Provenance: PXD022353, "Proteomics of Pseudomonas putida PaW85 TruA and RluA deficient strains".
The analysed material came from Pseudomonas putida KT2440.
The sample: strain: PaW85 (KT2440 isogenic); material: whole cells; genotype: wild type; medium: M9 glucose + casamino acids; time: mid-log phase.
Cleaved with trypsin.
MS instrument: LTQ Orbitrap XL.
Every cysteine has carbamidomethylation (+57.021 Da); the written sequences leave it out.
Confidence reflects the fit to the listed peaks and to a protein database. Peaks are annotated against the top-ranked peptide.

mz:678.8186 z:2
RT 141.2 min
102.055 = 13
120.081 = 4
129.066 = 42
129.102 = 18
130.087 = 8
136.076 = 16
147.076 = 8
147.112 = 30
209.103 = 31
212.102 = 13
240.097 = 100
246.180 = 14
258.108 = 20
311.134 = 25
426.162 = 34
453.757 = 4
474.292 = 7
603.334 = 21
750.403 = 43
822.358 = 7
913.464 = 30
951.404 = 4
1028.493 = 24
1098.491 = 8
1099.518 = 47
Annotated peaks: y1+ (147.112) | y2+ (246.180) | y4+ (474.292) | y5+ (603.334) | y6+ (750.403) | y7+ (913.464) | y8+ (1028.493) | y9+ (1099.518) | b2+ (258.108) | y1-H2O+ (129.102) | y1-NH3+ (130.087) | b2-H2O+ (240.097) | b3-H2O+ (311.134) | b4-H2O+ (426.162) | a1+ (102.055) | immonium F (120.081) | immonium Y (136.076)
Best candidate: EQADYFEEVVK 99%
Chemical formula: C61H89N13O22 | Error: -1.4 ppm | Matched intensity: 80% | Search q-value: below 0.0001 | Neutral mass: 1355.623 Da | Order not fixed by the main ion series: E1-Q2, E8-V9